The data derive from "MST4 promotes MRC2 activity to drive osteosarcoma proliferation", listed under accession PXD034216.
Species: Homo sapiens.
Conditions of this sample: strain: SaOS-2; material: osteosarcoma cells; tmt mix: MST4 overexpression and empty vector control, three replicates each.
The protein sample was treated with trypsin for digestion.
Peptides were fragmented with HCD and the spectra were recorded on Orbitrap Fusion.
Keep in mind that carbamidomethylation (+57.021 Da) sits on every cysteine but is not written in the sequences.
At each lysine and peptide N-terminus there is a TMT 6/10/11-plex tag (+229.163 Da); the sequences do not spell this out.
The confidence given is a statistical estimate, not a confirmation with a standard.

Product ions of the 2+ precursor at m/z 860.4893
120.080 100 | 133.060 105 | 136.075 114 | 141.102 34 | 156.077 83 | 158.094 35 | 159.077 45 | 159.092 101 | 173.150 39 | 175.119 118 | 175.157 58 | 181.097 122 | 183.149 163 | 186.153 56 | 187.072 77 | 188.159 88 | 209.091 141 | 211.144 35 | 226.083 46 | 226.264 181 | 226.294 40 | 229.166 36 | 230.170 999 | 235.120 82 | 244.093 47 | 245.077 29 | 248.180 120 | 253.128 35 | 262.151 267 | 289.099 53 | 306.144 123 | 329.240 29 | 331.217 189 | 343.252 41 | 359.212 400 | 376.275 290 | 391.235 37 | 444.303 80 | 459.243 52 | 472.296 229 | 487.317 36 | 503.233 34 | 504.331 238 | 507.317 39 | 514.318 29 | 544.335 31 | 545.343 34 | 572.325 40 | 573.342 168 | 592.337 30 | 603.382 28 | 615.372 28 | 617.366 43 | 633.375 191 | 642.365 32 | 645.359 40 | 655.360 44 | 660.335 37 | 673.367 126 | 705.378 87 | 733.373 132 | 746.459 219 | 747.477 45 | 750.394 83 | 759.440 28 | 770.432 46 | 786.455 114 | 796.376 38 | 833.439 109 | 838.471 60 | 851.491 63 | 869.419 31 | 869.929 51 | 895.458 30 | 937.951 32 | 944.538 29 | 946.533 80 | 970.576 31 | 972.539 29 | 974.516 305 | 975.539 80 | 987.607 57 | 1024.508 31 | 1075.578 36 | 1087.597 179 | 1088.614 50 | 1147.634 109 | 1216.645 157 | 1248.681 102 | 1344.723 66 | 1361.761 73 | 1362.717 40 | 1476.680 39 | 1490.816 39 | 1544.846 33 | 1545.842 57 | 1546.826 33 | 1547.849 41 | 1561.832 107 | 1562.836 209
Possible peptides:
1) ELTCQILEQK, 0.99
Chemical formula: C69[13C]8H132N16[15N]2O23S
Share of listed intensity explained: 46%
Cleavages seen: 8 of 9
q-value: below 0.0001
Protein: Golgin subfamily A member 4 (GOLGA4, Q13439)
Location: 1846-1855
Species: Homo sapiens
Precursor neutral mass: 1718.964 Da
Peak labels:
mz,ion
230.17,cleaved tag
331.22,a1
359.21,b1
376.28,y1
444.30,a2
472.30,b2
504.33,y2
545.34,a3
573.34,b3
633.38,y3
705.38,a4
733.37,b4
746.46,y4
970.58,y6-NH3
974.52,b6
987.61,y6
1087.60,b7
1147.63,y7
1216.65,b8
1248.68,y8
1361.76,y9